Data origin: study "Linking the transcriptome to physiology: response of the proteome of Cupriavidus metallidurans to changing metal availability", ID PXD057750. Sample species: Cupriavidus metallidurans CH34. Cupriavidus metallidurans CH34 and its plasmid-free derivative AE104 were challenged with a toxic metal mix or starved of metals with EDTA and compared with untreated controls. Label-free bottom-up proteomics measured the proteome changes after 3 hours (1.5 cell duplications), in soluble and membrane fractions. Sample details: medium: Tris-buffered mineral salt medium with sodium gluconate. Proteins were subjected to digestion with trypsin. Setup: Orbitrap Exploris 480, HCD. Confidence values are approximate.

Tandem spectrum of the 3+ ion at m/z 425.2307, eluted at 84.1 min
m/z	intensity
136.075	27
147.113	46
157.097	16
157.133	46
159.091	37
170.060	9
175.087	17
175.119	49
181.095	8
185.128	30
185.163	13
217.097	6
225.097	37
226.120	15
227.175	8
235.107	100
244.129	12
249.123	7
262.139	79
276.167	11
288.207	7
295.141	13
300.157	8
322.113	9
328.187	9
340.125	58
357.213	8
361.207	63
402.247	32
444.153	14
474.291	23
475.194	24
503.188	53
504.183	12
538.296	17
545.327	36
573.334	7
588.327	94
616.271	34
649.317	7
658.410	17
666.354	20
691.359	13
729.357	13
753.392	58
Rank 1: SHDYLLAIVDK
How sure: 99%
Error: -0.9 ppm
Explained intensity: 51%
Bonds covered: 9 of 10
From protein: Glutamate and aspartate transporter subunit periplasmic-binding component of ABC superfamily (gltI, Q1LQI9)
Location: 67-77
Protein's organism: Cupriavidus metallidurans
Measured neutral mass: 1272.670 Da
Assigned peaks: immonium Y = 136.08; y_1 = 147.11; int(LA-28) = 157.13; int(LA) = 185.13; b_2 = 225.10; int(LL) = 227.18; y_2-18 = 244.13; y_2 = 262.14; b_3-18 = 322.11; int(IVD) = 328.19; b_3 = 340.13; y_3 = 361.21; y_4 = 474.29; a_4 = 475.19; b_4 = 503.19; y_5 = 545.33; b_5 = 616.27; y_6 = 658.41; b_6 = 729.36